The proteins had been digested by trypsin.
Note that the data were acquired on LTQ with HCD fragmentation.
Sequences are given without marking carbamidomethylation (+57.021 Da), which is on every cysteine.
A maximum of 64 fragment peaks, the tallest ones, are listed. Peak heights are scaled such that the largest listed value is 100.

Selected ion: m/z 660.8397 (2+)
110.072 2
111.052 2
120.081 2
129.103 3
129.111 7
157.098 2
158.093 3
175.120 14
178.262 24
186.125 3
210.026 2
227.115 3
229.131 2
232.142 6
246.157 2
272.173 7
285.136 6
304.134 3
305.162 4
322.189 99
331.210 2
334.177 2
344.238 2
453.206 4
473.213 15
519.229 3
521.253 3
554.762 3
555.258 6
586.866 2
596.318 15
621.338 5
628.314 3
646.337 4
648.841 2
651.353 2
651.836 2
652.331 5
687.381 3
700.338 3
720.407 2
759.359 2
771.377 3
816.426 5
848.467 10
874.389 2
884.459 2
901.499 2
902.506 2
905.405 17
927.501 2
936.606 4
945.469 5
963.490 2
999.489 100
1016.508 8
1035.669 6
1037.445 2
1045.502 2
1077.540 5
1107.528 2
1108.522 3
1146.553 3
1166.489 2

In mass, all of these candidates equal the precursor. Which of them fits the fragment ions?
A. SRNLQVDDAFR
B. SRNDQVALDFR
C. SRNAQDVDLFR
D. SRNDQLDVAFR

B.

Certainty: 99%
Labelled peaks: {"y1": 175.12, "y2": 322.19, "y5": 621.34, "y6": 720.41, "y7": 848.47, "y8": 963.49, "y9": 1077.54, "b4": 473.21, "b6": 700.34, "b7": 771.38, "b8": 884.46, "b9": 999.49, "b10": 1146.55, "y1-NH3": 158.09, "y2-NH3": 305.16, "b2-NH3": 227.12, "precursor-H2O^2": 651.84, "precursor-NH3^2": 652.33, "immonium F": 120.08}